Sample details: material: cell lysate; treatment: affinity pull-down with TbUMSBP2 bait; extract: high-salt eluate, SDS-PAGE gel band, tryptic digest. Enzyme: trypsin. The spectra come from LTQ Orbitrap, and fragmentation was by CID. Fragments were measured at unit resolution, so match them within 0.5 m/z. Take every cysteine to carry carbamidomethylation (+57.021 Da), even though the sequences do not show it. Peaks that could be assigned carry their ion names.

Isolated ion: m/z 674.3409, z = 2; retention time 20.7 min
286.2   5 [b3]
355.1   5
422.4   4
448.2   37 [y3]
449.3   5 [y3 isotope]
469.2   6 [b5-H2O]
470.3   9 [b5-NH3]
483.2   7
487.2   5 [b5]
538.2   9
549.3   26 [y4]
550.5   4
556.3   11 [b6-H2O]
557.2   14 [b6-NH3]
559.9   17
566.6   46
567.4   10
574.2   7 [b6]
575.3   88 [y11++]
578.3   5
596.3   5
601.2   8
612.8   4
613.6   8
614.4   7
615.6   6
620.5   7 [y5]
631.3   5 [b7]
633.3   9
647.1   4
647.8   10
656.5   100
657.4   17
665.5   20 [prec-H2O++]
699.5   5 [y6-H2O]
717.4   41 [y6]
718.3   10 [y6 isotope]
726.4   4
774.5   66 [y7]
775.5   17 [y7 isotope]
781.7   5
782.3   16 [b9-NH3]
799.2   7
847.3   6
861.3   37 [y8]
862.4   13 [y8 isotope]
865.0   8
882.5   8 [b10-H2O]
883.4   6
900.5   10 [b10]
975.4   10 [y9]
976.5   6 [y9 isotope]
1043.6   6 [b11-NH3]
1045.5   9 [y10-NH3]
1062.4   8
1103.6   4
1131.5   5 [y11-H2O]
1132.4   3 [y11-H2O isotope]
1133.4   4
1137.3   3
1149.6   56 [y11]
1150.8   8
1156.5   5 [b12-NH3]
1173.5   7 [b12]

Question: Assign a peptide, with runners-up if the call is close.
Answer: VVSSNSGPATCLR - 99%

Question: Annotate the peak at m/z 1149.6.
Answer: For m/z 1149.6, the assignment is y11: the last 11 residues (SSNSGPATCLR), charge 1+.